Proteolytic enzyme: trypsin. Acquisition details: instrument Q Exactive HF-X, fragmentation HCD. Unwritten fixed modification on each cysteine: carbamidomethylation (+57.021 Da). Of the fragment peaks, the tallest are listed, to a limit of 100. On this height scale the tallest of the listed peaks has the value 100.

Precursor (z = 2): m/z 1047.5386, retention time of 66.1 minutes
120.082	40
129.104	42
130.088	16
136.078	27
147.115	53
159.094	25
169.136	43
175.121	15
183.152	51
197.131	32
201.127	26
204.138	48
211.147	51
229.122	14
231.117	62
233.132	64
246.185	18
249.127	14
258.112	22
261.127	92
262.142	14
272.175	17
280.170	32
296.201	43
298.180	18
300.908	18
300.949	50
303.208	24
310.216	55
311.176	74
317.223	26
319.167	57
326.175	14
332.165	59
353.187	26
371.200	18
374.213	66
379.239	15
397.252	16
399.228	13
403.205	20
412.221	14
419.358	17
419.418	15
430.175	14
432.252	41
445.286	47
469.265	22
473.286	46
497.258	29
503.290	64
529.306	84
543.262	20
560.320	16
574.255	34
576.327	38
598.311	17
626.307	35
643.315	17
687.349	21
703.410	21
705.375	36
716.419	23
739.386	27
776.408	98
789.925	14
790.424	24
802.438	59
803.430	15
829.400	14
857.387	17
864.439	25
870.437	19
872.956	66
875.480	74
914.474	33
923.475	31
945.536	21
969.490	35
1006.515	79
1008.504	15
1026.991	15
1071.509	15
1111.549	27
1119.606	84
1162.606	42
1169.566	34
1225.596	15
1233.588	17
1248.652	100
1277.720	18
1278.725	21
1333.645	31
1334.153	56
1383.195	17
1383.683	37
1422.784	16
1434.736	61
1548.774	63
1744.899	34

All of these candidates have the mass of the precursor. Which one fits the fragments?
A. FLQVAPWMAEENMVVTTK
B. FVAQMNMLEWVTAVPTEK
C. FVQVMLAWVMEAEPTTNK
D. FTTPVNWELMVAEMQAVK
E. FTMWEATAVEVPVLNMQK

Pick D, FTTPVNWELMVAEMQAVK. In terms of matched b and y ions, the counts are 1 for A, 1 for B, 1 for C, 15 for D and 3 for E.

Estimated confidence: 99%
Assignments:
mz,ion
120.082,imm F
129.104,y1-H2O
130.088,y1-NH3
147.115,y1
159.094,imm W
231.117,b2-H2O
246.185,y2
249.127,b2
280.170,internal TPV-H2O
298.180,internal TPV
311.176,internal PVN
317.223,y3
332.165,b3-H2O
399.228,internal TTPV
445.286,y4
497.258,internal PVNW
543.262,internal NWEL
576.327,y5
626.307,internal PVNWE
643.315,b6-NH3
705.375,y6
739.386,internal PVNWEL
776.408,y7
829.400,b7-NH3
864.439,y15-NH3++
872.956,y15++
875.480,y8
914.474,y16-H2O++
923.475,y16++
1006.515,y9
1119.606,y10
1248.652,y11
1434.736,y12
1548.774,y13
1744.899,y15
Likely interfering peptide: YPIVSIEDGLDENDWDGFKELTVALGDK (3+), giving b2 261.127, y2 262.142, y3 319.167, b3 374.213, y4 432.252, b4 473.286, y5 503.290, b5 560.320, y7 703.410, y9 945.536